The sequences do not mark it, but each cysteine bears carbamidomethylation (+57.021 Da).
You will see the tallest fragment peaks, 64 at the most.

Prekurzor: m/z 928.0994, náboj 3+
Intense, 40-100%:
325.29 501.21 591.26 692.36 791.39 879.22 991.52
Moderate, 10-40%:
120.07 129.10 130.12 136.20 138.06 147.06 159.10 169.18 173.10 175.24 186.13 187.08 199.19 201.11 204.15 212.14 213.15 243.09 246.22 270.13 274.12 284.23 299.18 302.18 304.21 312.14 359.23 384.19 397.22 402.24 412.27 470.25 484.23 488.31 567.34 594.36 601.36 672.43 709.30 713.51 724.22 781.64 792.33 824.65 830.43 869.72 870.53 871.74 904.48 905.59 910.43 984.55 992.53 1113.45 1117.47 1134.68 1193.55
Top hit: DATNVGDEGGFAPNILENS[+79.9663]EALELVK (prob. 99%)
Species: Homo sapiens
Residues the ladder does not order: D1-A2, T3-N4, G6-E20
What each peak is:
ion	m/z
b5	501.21
y3	359.23
b4-18	384.19
b2	187.08
y1	147.06
imm F	120.07
y2	246.22
y4	488.31
y6	672.43
b5-17	484.23
y1-18	129.10
b4	402.24
a2	159.10
y9-98	984.55
y4-18	470.25
y20^2+ or y10-98	1113.45
y5	601.36
b12-17	1117.47
b3-18	270.13

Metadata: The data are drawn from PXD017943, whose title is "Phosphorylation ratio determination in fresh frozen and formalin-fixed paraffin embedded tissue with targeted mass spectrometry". The sample was obtained from Homo sapiens. Recorded for this sample: material: fresh frozen brain tissue; clinical group: normal brain. Note that the instrument was Orbitrap Fusion Lumos. Fragment m/z values are accurate only to about 0.5.